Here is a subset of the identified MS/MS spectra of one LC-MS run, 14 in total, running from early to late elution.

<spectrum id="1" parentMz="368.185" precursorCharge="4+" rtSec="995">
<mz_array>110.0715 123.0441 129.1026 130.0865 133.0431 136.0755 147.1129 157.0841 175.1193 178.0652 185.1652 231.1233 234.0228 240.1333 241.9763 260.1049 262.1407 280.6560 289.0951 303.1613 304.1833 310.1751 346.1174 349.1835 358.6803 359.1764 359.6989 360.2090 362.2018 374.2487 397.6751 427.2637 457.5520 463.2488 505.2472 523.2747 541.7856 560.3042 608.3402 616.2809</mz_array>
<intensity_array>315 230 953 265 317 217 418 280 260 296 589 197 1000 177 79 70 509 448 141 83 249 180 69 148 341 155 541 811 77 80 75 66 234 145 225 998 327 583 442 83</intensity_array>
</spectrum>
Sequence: VC(+57.02)QGAEKHPTSQK
Certainty: 99%
Other candidates: none in contention
Modifications: carbamidomethylation on C2; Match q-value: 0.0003; Observed mass: 1468.711 Da
Peak labels: 110.0715: imm H, 129.1026: y1-H2O, 130.0865: y1-NH3, 133.0431: imm C(cam), 147.1129: y1, 260.1049: b2, 280.6560: y5++, 346.1174: int C(+57.02)QG, 349.1835: y6++, 362.2018: y3, 457.5520: y12+++, 463.2488: y4, 541.7856: y10++, 560.3042: y5

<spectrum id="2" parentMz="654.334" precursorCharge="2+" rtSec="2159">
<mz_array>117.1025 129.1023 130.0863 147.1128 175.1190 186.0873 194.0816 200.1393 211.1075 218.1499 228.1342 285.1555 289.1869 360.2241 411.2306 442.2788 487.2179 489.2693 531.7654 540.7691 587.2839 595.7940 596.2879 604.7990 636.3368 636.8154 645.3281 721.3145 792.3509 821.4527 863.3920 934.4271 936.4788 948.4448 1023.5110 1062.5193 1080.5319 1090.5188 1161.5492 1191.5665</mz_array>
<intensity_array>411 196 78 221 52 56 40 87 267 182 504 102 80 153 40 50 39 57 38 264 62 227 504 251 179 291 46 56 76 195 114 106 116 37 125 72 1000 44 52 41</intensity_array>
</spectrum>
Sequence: VQGSDGKFEAAAK
Certainty: 99%
Other candidates: none in contention
Modifications: none; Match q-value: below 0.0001; Observed mass: 1306.653 Da
Peak labels: 129.1023: y1-H2O, 130.0863: y1-NH3, 147.1128: y1, 186.0873: int QG, 200.1393: a2, 211.1075: b2-NH3, 218.1499: y2, 228.1342: b2, 285.1555: b3, 289.1869: y3, 360.2241: y4, 411.2306: y8++, 487.2179: b5, 489.2693: y5, 531.7654: y11-H2O++, 540.7691: y11++, 595.7940: y12-H2O++, 596.2879: y12-NH3++, 604.7990: y12++, 636.3368: y6, 645.3281: prec-H2O++, 821.4527: y8, 936.4788: y9, 948.4448: b9, 1023.5110: y10, 1062.5193: y11-H2O, 1080.5319: y11, 1090.5188: b11, 1161.5492: b12, 1191.5665: y12-NH3

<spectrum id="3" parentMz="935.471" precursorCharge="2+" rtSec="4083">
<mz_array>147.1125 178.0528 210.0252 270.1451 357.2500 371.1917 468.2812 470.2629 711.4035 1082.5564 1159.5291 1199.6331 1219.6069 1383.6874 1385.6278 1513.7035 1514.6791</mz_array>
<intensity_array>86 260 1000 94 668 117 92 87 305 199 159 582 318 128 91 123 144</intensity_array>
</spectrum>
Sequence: SSLTVYHENQPEQPLK
Certainty: 90%
Other candidates: none in contention
Modifications: none; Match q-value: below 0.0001; Observed mass: 1868.927 Da
Peak labels: 147.1125: y1, 270.1451: b3-H2O, 357.2500: y3, 371.1917: b4-H2O, 468.2812: y4-NH3, 470.2629: b5-H2O, 711.4035: y6, 1082.5564: y9, 1159.5291: b10, 1219.6069: y10, 1385.6278: b12, 1513.7035: b13

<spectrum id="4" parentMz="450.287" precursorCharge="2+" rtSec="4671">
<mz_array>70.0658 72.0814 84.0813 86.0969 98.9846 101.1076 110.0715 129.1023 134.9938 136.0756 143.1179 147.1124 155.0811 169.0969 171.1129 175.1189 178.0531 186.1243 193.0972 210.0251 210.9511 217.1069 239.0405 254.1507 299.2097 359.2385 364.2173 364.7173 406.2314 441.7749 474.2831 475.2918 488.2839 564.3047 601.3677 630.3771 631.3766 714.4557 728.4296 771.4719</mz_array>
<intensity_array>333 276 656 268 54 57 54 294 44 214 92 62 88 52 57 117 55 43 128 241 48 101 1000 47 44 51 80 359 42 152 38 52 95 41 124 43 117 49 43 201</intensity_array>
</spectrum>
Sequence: KGILELAR
Certainty: 99%
Other candidates: none in contention
Modifications: none; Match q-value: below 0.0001; Observed mass: 898.559 Da
Peak labels: 84.0813: imm K-NH3, 86.0969: imm L/I, 101.1076: a1, 169.0969: b2-NH3, 175.1189: y1, 186.1243: b2, 299.2097: b3, 359.2385: y3, 441.7749: prec-NH3++, 488.2839: y4, 601.3677: y5, 714.4557: y6, 771.4719: y7

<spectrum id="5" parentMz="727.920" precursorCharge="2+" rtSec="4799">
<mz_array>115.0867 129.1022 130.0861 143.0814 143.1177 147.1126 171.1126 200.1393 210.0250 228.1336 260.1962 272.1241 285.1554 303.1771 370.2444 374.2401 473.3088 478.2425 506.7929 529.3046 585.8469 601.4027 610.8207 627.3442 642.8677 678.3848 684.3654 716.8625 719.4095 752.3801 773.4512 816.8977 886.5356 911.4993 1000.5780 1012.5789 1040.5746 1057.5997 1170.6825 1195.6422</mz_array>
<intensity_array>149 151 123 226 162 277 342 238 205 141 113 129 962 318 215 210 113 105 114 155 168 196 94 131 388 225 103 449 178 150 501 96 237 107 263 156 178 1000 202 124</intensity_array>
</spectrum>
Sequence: VANLGNLGDKVNIK
Certainty: 99%
Other candidates: none in contention
Modifications: none; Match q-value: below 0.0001; Observed mass: 1453.825 Da
Peak labels: 129.1022: y1-H2O, 130.0861: y1-NH3, 143.1177: a2, 147.1126: y1, 171.1126: b2, 200.1393: int NL-CO, 228.1336: int NL, 260.1962: y2, 285.1554: b3, 374.2401: y3, 473.3088: y4, 529.3046: y10++, 585.8469: y11++, 601.4027: y5, 642.8677: y12++, 678.3848: y13++, 719.4095: prec-NH3++, 773.4512: y7, 886.5356: y8, 1000.5780: y9, 1040.5746: y10-NH3, 1057.5997: y10, 1170.6825: y11, 1195.6422: b12

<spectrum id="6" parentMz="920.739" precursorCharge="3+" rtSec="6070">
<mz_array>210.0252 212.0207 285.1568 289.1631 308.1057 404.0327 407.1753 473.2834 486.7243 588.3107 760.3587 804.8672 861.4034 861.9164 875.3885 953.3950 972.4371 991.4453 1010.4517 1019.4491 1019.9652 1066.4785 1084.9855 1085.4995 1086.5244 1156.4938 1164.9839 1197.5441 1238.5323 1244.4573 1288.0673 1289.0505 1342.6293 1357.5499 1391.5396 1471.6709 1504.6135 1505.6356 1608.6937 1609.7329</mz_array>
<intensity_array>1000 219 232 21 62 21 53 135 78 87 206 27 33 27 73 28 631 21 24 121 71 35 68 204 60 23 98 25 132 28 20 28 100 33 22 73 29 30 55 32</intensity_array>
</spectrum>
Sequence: GQVFC(+57.02)MGSGDIHEEQLPDGDDAIGGR
Certainty: 99%
Other candidates: none in contention
Modifications: carbamidomethylation on C5; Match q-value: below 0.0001; Observed mass: 2759.195 Da
Peak labels: 285.1568: b3, 289.1631: y3, 308.1057: int FC(+57.02), 407.1753: int VFC(+57.02), 473.2834: y5, 486.7243: y10++, 588.3107: y6, 760.3587: y8, 804.8672: y15++, 861.4034: y16++, 875.3885: y9, 972.4371: y10, 1010.4517: y20-H2O++, 1084.9855: y21++, 1156.4938: y22-NH3++, 1238.5323: y23++, 1288.0673: y24++, 1342.6293: y13, 1471.6709: y14

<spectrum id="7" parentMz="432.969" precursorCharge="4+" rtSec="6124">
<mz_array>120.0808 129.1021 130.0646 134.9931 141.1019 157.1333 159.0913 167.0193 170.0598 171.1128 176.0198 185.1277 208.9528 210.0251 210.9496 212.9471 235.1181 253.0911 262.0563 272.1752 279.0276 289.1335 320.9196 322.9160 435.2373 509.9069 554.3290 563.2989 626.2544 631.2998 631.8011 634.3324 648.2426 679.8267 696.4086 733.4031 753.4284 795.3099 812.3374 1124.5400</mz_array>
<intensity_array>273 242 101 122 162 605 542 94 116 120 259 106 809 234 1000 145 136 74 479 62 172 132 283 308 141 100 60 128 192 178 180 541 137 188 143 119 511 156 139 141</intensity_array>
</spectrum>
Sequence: ALWPHDEFVAQC(+57.02)KK
Certainty: 99%
Other candidates: none in contention
Modifications: carbamidomethylation on C12; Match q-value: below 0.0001; Observed mass: 1727.847 Da
Peak labels: 120.0808: imm F, 129.1021: y1-H2O, 157.1333: a2, 159.0913: imm W, 185.1277: b2, 435.2373: y3, 563.2989: y4, 626.2544: int PHDEF, 631.2998: y10++, 631.8011: y10++ isotope, 634.3324: y5, 679.8267: y11++, 733.4031: y6, 1124.5400: y9

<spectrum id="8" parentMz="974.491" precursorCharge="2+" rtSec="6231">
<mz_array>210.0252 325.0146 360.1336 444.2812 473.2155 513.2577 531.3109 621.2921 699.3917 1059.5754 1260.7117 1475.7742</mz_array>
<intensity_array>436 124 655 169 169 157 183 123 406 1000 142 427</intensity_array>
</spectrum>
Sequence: C(+57.02)AQISESLPGQFVSPSLK
Certainty: 90%
Other candidates: none in contention
Modifications: carbamidomethylation on C1; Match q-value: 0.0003; Observed mass: 1946.967 Da
Peak labels: 360.1336: b3, 444.2812: y4, 473.2155: b4, 531.3109: y5, 1059.5754: y10, 1475.7742: y14

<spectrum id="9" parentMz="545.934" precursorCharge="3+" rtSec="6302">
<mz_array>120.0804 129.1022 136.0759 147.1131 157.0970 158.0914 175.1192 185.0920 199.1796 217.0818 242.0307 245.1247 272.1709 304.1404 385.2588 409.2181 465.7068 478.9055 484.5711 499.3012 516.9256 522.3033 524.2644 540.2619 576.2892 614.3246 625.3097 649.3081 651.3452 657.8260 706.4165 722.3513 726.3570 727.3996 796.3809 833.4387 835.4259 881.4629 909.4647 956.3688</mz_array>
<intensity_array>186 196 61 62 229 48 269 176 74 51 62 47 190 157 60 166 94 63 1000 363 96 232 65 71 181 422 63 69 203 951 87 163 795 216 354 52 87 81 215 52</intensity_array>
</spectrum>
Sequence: SPHYRDQTELFSR
Certainty: 99%
Other candidates: none in contention
Modifications: none; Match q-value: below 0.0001; Observed mass: 1634.780 Da
Peak labels: 120.0804: imm F, 136.0759: imm Y, 157.0970: a2, 158.0914: y1-NH3, 175.1192: y1, 185.0920: b2, 245.1247: y2-NH3, 304.1404: b3-H2O, 409.2181: y3, 484.5711: y11+++, 516.9256: y12+++, 522.3033: y4, 540.2619: prec-NH3+++, 576.2892: y9++, 649.3081: y10-NH3++, 651.3452: y5, 657.8260: y10++, 726.3570: y11++
Likely interfering peptide: AMAHITGGGLLDNIPR (3+), giving 272.1709: y2, 385.2588: y3, 499.3012: y4, 524.2644: b5, 614.3246: y5, 625.3097: b6, 796.3809: b9, 909.4647: b10

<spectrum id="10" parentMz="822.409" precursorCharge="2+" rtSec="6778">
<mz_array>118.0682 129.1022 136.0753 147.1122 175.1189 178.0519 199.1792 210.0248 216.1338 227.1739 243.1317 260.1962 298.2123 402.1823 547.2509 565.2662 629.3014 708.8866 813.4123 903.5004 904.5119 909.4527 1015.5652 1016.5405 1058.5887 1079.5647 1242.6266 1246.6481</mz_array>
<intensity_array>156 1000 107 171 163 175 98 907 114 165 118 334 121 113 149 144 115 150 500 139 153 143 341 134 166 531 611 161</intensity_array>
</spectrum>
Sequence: EGSKYGIEDYLEIK
Certainty: 90%
Other candidates: none in contention
Modifications: none; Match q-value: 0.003; Observed mass: 1642.803 Da
Peak labels: 129.1022: y1-H2O, 136.0753: imm Y, 147.1122: y1, 260.1962: y2, 547.2509: b5-H2O, 565.2662: b5, 813.4123: prec-H2O++, 909.4527: y7, 1079.5647: y9, 1242.6266: y10

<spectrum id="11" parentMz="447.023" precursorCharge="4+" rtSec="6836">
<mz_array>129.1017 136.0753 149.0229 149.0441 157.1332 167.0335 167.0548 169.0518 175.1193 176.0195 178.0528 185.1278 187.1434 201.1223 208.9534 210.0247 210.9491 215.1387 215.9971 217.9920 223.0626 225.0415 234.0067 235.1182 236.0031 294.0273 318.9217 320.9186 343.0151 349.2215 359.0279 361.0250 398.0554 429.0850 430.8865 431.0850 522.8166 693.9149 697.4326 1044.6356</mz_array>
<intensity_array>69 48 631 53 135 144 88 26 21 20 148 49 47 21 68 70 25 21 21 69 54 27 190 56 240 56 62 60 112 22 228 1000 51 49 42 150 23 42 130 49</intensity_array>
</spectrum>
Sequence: ALLTTIQPHLPPSLKR
Certainty: 90%
Other candidates: none in contention
Modifications: none; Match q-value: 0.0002; Observed mass: 1784.063 Da
Peak labels: 157.1332: a2, 175.1193: y1, 185.1278: b2, 349.2215: y6++, 522.8166: y9++, 693.9149: y12++, 697.4326: y6, 1044.6356: y9

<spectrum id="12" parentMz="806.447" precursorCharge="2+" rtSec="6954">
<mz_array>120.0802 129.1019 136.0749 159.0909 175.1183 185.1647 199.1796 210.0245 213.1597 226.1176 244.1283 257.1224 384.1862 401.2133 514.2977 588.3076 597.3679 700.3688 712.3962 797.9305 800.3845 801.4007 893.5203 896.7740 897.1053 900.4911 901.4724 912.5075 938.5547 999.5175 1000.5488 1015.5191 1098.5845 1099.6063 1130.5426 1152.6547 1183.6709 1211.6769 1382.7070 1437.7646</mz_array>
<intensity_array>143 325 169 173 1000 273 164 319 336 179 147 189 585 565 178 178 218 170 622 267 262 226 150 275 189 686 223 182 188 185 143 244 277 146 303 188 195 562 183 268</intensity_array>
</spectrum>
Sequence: VLIRDDSLWLPER
Certainty: 99%
Other candidates: none in contention
Modifications: none; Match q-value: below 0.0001; Observed mass: 1610.879 Da
Peak labels: 159.0909: imm W, 175.1183: y1, 185.1647: a2, 213.1597: b2, 384.1862: y3-NH3, 401.2133: y3, 514.2977: y4, 597.3679: b5, 700.3688: y5, 712.3962: b6, 797.9305: prec-NH3++, 900.4911: y7, 912.5075: b8, 1015.5191: y8, 1098.5845: b9, 1130.5426: y9, 1211.6769: b10, 1382.7070: y11-NH3, 1437.7646: b12

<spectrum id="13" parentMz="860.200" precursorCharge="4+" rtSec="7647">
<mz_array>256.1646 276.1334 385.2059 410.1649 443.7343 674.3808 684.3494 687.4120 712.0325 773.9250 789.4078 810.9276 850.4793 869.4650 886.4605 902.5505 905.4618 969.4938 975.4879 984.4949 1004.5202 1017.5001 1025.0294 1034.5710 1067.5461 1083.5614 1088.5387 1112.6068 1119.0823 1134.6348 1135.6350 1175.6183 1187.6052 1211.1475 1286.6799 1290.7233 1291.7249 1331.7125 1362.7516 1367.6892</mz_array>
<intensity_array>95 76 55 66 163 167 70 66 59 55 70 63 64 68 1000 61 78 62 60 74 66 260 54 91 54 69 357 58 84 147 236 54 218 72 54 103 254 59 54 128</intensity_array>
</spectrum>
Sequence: IAAEEVENLLIAHPQVHDATVVAMPDSLLGER
Certainty: 90%
Other candidates: none in contention
Modifications: none; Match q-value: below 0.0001; Observed mass: 3436.771 Da
Peak labels: 256.1646: b3, 385.2059: b4, 443.7343: y8++, 674.3808: y6, 684.3494: b19+++, 789.4078: y7, 886.4605: y8, 905.4618: y17++, 969.4938: b9, 1017.5001: y9, 1067.5461: b20-H2O++, 1088.5387: y10, 1175.6183: b22++, 1187.6052: y11, 1211.1475: b23++, 1286.6799: y12

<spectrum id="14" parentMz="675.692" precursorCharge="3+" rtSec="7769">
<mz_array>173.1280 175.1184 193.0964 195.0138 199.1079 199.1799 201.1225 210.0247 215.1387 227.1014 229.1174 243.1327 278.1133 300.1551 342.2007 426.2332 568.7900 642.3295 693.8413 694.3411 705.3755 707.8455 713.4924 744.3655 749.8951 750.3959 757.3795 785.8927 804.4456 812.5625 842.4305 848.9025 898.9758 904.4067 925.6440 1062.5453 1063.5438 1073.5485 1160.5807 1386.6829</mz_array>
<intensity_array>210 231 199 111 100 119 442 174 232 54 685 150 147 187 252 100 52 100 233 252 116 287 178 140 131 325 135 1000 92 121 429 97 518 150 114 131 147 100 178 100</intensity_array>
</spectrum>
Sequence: VELLGVMFPERAEHIER
Certainty: 99%
Other candidates: none in contention
Modifications: none; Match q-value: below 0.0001; Observed mass: 2024.054 Da
Peak labels: 175.1184: y1, 199.1079: int PE-CO, 201.1225: a2, 215.1387: int EL-CO, 227.1014: int PE, 229.1174: b2, 243.1327: int EL, 342.2007: b3, 568.7900: y9++, 642.3295: y10++, 707.8455: y11++, 757.3795: y12++, 785.8927: y13++, 842.4305: y14++, 898.9758: y15++

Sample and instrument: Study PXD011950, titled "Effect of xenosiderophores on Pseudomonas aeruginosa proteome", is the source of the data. The sample was sourced from Pseudomonas aeruginosa PAO1. Cells lysed by sonication; protein precipitated with ammonium acetate in methanol, reduced, alkylated and digested with trypsin; nanoLC-MS/MS on an EASY-nLC 1000 with a Q Exactive Plus, label-free shotgun proteomics. The sample: strain: PAO1; material: cell lysate; medium: iron-starvation medium. Peptides were generated by digestion with trypsin.